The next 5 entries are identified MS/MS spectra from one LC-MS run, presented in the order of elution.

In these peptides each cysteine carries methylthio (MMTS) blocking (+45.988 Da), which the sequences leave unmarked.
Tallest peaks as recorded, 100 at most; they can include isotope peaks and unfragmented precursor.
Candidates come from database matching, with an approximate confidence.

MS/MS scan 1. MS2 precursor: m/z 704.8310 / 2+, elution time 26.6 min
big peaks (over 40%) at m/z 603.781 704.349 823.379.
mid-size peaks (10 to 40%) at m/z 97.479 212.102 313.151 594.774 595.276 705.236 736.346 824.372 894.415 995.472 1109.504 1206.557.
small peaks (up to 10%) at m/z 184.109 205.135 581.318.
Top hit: TTPNTASSEASAGSK [90%]
Molecular formula: C55H93N17O26 | Mass error: -0.2 ppm | Intensity explained: 61% | Bond coverage: 6 of 14 | Source protein: Nucleoporin NUP53 (NUP53, Q03790) | Organism: Saccharomyces cerevisiae
Assignments:
  736.346 y8
  823.379 y9
  894.415 y10
  995.472 y11
  1109.504 y12
  1206.557 y13
  603.781 y13++
  594.774 y13-H2O++
  184.109 int. PN-CO
  212.102 int. PN
  313.151 int. TPN
  595.276 y13-H2O++ M+1

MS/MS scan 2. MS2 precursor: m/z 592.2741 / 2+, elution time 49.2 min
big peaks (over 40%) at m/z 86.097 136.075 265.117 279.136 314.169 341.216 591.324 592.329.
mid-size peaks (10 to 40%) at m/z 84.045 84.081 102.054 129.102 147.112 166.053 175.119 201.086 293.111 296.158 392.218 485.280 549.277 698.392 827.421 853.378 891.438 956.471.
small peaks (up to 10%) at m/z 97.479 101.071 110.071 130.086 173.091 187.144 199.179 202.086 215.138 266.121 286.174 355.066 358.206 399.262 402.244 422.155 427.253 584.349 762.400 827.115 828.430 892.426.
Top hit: YEENVM(+15.99)NIR [99%]
Molecular formula: C49H78N14O18S | Mass error: -0.2 ppm | Intensity explained: 37% | Bond coverage: 5 of 8 | Source protein: Serine/threonine-protein phosphatase 2B catalytic subunit A1 (CNA1, P23287) | Organism: Saccharomyces cerevisiae
Assignments:
  175.119 y1
  402.244 y3
  549.277 y4
  762.400 y6
  891.438 y7
  293.111 b2
  422.155 b3
  485.280 y4-CH4SO
  584.349 y5-CH4SO
  698.392 y6-CH4SO
  956.471 y8-CH4SO
  265.117 a2
  84.045 immonium E-H2O
  86.097 immonium L/I
  102.054 immonium E
  136.075 immonium Y
  266.121 a2 M+1

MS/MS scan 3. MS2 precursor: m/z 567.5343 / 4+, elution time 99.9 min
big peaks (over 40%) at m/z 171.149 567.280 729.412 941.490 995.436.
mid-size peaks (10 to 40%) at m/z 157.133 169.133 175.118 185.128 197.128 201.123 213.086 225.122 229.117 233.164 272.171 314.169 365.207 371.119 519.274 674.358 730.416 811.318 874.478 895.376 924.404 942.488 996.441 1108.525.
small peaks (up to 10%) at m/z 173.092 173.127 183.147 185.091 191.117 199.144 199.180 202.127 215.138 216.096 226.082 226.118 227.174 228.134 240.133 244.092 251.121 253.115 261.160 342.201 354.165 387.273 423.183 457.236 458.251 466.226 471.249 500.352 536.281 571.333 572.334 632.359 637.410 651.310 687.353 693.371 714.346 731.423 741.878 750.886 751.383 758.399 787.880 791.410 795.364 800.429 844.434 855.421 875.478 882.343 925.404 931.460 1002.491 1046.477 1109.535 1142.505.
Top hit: LAESNHEVDLFAPDPIEKDK [90%]
Molecular formula: C100H155N25O35 | Mass error: -1.6 ppm | Intensity explained: 37% | Bond coverage: 9 of 19 | Source protein: RQC trigger complex helicase SLH1 (SLH1, P53327) | Organism: Saccharomyces cerevisiae
Assignments:
  519.274 y4
  632.359 y5
  729.412 y6
  365.207 y6++
  844.434 y7
  941.490 y8
  471.249 y8++
  185.128 b2
  314.169 b3
  995.436 b9
  1108.525 b10
  157.133 a2
  730.416 y6 M+1
  731.423 y6 M+2
  942.488 y8 M+1
  996.441 b9 M+1
  1109.535 b10 M+1

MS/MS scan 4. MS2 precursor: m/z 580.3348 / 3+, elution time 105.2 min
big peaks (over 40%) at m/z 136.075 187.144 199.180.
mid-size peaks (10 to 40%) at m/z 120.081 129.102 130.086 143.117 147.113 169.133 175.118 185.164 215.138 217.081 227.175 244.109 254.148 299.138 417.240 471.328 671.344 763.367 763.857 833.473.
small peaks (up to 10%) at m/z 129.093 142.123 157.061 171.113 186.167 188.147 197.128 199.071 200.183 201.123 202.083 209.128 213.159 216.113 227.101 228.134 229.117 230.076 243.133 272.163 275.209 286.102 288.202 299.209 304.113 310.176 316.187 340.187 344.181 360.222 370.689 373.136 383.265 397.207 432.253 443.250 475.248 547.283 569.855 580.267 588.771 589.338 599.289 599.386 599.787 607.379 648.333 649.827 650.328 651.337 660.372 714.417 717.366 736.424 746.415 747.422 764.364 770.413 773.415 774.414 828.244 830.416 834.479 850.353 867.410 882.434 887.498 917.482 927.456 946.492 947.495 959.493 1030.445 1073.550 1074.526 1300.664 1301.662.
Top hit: LIIVGGLNNMDQPVKK [99%]
Molecular formula: C77H135N21O22S | Mass error: +0.8 ppm | Intensity explained: 21% | Bond coverage: 8 of 15 | Source protein: Negative regulator of sporulation MDS3 (MDS3, P53094) | Organism: Saccharomyces cerevisiae
Assignments:
  147.113 y1
  275.209 y2
  471.328 y4
  599.386 y5
  714.417 y6
  959.493 y8
  1300.664 y12
  227.175 b2
  129.102 y1-H2O
  130.086 y1-NH3
  199.180 a2
  200.183 a2 M+1
  1301.662 y12 M+1

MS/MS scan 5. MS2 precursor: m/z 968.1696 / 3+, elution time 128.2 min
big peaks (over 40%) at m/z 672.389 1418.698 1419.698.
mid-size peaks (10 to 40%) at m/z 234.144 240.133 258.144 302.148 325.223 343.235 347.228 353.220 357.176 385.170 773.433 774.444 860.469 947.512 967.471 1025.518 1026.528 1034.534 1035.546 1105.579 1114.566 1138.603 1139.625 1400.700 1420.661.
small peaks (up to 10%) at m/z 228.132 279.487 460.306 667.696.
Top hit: LGSLPASAGSTTLINTPSEASSSTPDLLSK [90%]
Molecular formula: C123H208N32O48 | Mass error: +1.8 ppm | Intensity explained: 76% | Bond coverage: 11 of 29 | Source protein: AP-2 complex subunit alpha (APL3, P38065) | Organism: Saccharomyces cerevisiae
Assignments:
  234.144 y2
  347.228 y3
  460.306 y4
  672.389 y6
  773.433 y7
  860.469 y8
  947.512 y9
  1034.534 y10
  1105.579 y11
  1418.698 y14
  258.144 b3
  1400.700 y14-H2O
  240.133 b3-H2O
  353.220 b4-H2O
  1025.518 b12-H2O
  1138.603 b13-H2O
  228.132 int. IN
  385.170 int. PSEA
  1026.528 b12-H2O M+1
  1035.546 y10 M+1
  1419.698 y14 M+1

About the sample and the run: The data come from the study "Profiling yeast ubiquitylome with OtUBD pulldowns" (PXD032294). The sample was prepared from Saccharomyces cerevisiae. The sample: material: whole cell lysate, affinity pulldown eluate; medium: YPD; time: mid-exponential phase. The digestion used trypsin. The experiment used Q Exactive as its mass spectrometer.